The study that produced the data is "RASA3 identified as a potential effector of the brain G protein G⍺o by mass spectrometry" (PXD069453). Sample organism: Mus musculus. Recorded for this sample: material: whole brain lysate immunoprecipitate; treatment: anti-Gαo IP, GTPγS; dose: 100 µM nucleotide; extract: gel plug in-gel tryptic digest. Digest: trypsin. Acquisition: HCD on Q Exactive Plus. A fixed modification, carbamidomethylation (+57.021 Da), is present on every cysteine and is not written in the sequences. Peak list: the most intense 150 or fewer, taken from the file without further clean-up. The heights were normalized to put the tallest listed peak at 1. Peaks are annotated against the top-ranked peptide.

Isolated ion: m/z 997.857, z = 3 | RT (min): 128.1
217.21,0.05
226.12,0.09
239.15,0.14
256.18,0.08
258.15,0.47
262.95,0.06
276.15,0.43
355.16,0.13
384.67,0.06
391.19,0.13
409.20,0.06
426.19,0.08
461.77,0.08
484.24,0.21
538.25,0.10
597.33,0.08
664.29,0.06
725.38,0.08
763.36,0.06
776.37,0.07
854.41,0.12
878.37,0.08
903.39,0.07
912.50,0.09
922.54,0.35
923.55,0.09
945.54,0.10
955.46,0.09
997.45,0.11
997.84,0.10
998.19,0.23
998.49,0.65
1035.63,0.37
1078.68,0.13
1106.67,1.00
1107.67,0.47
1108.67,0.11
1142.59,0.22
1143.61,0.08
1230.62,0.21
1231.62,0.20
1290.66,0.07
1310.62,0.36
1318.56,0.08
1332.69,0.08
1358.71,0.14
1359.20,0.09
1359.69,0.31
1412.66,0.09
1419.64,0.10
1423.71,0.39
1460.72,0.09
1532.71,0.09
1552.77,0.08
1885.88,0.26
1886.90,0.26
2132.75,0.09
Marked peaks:
m/z 226.12: internal PQ
m/z 239.15: b2-17
m/z 256.18: b2
m/z 258.15: y2-18
m/z 276.15: y2
m/z 355.16: internal PQE
m/z 391.19: y3
m/z 426.19: internal APQE
m/z 461.77: b10^2
m/z 664.29: y5
m/z 763.36: y6
m/z 878.37: y7
m/z 922.54: b10
m/z 923.55: b10 isotope
m/z 1035.63: b11
m/z 1078.68: a12
m/z 1106.67: b12
m/z 1107.67: b12 isotope
m/z 1108.67: b12 2nd isotope
m/z 1230.62: y10
m/z 1231.62: y10 isotope
m/z 1358.71: b26^2
m/z 1359.20: b26^2 isotope
m/z 1359.69: y26-18^2
m/z 1460.72: y12
m/z 1885.88: y16
Peptide call: VRPGSVLAAALAPQEATEPVRDVSWDEK
Confidence: 0.90
Modified residues: none
Theoretical neutral mass: 2990.5461 Da
Share of listed intensity explained: 57%
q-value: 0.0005
Species: Mus musculus